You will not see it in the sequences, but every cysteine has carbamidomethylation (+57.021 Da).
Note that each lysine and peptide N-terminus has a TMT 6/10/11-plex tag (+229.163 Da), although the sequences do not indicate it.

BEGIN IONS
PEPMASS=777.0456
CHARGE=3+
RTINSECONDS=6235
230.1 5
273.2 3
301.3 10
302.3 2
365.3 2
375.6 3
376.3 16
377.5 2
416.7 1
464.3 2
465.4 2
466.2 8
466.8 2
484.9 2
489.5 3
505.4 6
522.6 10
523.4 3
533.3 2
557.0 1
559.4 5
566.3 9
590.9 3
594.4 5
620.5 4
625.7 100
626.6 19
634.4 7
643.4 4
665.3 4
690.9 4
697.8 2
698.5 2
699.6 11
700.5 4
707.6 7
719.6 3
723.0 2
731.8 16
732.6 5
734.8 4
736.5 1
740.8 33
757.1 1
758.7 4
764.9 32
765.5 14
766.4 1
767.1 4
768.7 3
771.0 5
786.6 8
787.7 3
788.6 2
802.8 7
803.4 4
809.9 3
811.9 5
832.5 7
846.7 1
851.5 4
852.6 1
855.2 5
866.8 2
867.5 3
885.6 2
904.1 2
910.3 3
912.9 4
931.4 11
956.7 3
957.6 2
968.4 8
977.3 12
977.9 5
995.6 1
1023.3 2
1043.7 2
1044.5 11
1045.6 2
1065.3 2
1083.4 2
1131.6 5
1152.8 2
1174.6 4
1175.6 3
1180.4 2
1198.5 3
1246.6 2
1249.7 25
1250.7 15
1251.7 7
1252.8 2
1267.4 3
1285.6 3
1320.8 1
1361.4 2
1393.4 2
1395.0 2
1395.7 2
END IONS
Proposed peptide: ETVCIVLSDDTCSDEK, very high, 99%
Modifications: only the fixed ones
Molecular formula: C90[13C]8H163N21[15N]2O37S2
Calculated mass: 2328.1231 Da
Precursor mass error: -3.5 ppm
Explained intensity: 30%
Backbone bonds with an ion: 13 of 15
From protein: Transitional endoplasmic reticulum ATPase (VCP, A0A671VWG5)
Location: 66-81
Neutral mass: 2328.115 Da
Residues the ladder does not order: E1-V3
Ions assigned: 376.3: y(1) | 505.4: y(2) | 620.5: y(3) | 707.6: y(4) | 867.5: y(5) | 968.4: y(6) | 1198.5: y(8) | 1285.6: y(9) | 643.4: y(9) 2+ | 699.6: y(10) 2+ | 559.4: b(3) | 719.6: b(4) | 832.5: b(5) | 931.4: b(6) | 1044.5: b(7) | 1131.6: b(8) | 566.3: b(8) 2+ | 1246.6: b(9) | 731.8: b(11) 2+ | 740.8: y(11)-H2O 2+ or y(11)-NH3 2+ | 977.3: y(15)-H2O 2+ or b(15) 2+ | 377.5: y(1) M+1 | 1045.6: b(7) M+1

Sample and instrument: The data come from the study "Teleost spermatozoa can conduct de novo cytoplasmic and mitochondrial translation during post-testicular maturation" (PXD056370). The specimen is from Sparus aurata. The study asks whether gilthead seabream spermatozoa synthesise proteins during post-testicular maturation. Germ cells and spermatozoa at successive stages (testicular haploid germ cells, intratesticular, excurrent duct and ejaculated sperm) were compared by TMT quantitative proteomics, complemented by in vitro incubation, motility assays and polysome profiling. Digestion enzyme: trypsin. Fragmentation | CID. Fragments were measured at unit resolution, so match them within 0.5 m/z.